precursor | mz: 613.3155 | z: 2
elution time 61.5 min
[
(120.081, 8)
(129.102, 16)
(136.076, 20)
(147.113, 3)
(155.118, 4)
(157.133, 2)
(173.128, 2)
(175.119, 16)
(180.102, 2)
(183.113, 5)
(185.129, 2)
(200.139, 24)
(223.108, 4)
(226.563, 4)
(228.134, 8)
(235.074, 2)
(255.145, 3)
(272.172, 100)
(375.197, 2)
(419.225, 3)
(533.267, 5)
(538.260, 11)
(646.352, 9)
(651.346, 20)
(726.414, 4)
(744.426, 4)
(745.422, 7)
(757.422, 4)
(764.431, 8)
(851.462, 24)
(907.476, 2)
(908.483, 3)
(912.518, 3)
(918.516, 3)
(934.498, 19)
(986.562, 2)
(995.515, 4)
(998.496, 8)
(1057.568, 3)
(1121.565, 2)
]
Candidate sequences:
1. NLM[Oxidation]SIIYAER: 99%
Formula: C53H88N14O17S
Monoisotopic mass: 1224.6173 Da
Backbone bonds with an ion: 7 of 9
Taxon: Fervidobacterium pennivorans
Neutral mass: 1224.616 Da
Residues whose order the peaks leave open: N1-L2, A8-E9
Fragment annotation: 136.08 -> imm Y, 175.12 -> y1, 200.14 -> a2, 228.13 -> b2, 375.20 -> y3, 538.26 -> y4, 651.35 -> y5, 764.43 -> y6, 851.46 -> y7, 934.50 -> y8-CH4SO, 998.50 -> y8
Another precursor seems to contribute: KAGVSISTVSYVLNNTGK (3+), giving 147.11 -> y1, 419.23 -> y4, 533.27 -> y5, 646.35 -> y6, 744.43 -> b8, 745.42 -> y7, 908.48 -> y8, 995.52 -> y9

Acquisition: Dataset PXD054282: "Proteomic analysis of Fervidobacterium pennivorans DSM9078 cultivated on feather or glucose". The sample was obtained from Fervidobacterium pennivorans DSM 9078. The study asks which enzymes the thermophilic anaerobe Fervidobacterium pennivorans DSM 9078 uses to degrade chicken feather keratin. Cells were grown with feather or glucose as the sole carbon source, and both the cellular proteome and the exoproteome were analysed by label-free shotgun proteomics. Conditions of this sample: strain: DSM 9078; genome: CP003260. Proteins were digested with trypsin. For these measurements the instrument was Orbitrap Exploris 480.